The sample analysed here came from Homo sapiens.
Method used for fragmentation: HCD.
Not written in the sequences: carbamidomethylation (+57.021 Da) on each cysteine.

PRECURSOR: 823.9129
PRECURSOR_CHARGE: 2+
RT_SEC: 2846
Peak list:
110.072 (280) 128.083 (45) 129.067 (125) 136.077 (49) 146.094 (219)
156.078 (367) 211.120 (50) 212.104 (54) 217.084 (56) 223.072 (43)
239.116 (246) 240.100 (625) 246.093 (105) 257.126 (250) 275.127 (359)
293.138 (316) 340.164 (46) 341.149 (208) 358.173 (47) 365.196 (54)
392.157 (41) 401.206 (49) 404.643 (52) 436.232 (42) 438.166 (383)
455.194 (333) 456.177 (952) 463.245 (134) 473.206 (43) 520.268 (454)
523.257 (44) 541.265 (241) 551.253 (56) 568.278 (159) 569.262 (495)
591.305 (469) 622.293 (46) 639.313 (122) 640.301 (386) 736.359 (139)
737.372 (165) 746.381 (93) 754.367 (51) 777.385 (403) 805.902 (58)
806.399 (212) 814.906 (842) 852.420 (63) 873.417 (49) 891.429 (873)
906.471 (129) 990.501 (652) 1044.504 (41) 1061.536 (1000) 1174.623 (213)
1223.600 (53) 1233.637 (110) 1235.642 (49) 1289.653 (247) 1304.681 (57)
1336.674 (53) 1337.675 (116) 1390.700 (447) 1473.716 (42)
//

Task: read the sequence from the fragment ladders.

The 2+ precursor ion, m/z 823.9129, has neutral mass 1645.811 Da.

y series (read from the C-terminus; start 19.018, water plus a proton):
y1 156.078: +137.060 = H
y2 293.138: +137.060 = H
y4 463.245: +170.107 = perhaps A + V, or G + L/I (order unknown)
y5 520.268: +57.023 = G
y6 591.305: +71.037 = A
y7 777.385: +186.080 = W
y8 891.429: +114.044 = N
y9 990.501: +99.072 = V
y10 1061.536: +71.035 = A
y11 1174.623: +113.087 = L/I
y12 1289.653: +115.030 = D
y13 1390.700: +101.047 = T
Taking the last y ion from MH+ leaves 256.12 = tentatively Q + Q

b series, reading in from the N-terminus, initial value a proton (1.007):
b2 257.126: +256.119 = tentatively Q + Q
b3 358.173: +101.047 = T
b4 473.206: +115.033 = D

Result: [gap 256.119]TDLAVNWAG[gap 170.107]HH, incomplete where a mass is shown. Mass does not tell L from I, so L stands for either.

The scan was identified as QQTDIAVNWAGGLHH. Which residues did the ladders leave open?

QQ accounts for the 256.119 gap (calc. 256.117).
GL accounts for the 170.107 gap (calc. 170.106).
Peptide mass: 1645.796 Da (calculated).

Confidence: confident, 99%
Marked peaks: 110.07: imm. H, 129.07: int(AG), 156.08: y1, 217.08: int(TD), 239.12: b2-H2O, 240.10: b2-NH3, 257.13: b2, 275.13: y2-H2O, 293.14: y2, 340.16: b3-H2O, 341.15: b3-NH3, 358.17: b3, 365.20: int(GGLH), 401.21: int(TDIA), 455.19: b4-H2O, 456.18: b4-NH3, 463.25: y4, 473.21: b4, 520.27: y5, 568.28: b5-H2O, 569.26: b5-NH3, 591.31: y6, 639.31: b6-H2O, 640.30: b6-NH3, 737.37: b14-H2O++, 746.38: b14++, 777.39: y7, 814.91: precursor-H2O++, 852.42: b8-H2O, 891.43: y8, 990.50: y9, 1044.50: y10-NH3, 1061.54: y10, 1174.62: y11, 1223.60: b12-H2O, 1289.65: y12, 1336.67: b13-H2O, 1390.70: y13